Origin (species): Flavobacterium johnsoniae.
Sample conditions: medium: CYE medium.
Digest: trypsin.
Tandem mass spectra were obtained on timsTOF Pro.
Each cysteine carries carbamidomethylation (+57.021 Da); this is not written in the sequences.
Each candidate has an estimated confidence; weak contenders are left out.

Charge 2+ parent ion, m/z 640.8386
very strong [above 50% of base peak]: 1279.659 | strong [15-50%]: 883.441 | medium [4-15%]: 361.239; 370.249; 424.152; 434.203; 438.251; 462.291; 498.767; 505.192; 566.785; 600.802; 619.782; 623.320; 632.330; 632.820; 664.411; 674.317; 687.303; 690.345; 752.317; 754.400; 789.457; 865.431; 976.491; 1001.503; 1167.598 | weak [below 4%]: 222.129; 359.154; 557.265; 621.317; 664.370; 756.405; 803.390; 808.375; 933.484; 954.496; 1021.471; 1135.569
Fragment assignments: y3 (361.239), y4 (462.291), y8++ (498.767), p-NH3++ (632.330), b6 (690.345), y6 (754.400), y7-H2O (865.431), y7 (883.441), b9 (1021.471), y10 (1167.598)
Plausible peptides: {"LGNLEYETTLK": "very high"}
PTMs: none
Precursor mass error: -2.6 ppm
Explained intensity: 24%
Cleavages seen: 8 of 10
Protein's organism: Flavobacterium johnsoniae
Precursor neutral mass: 1279.663 Da
Peptide ends: one end was not made by the enzyme
Residues whose order the peaks leave open: G2-N3, L10-K11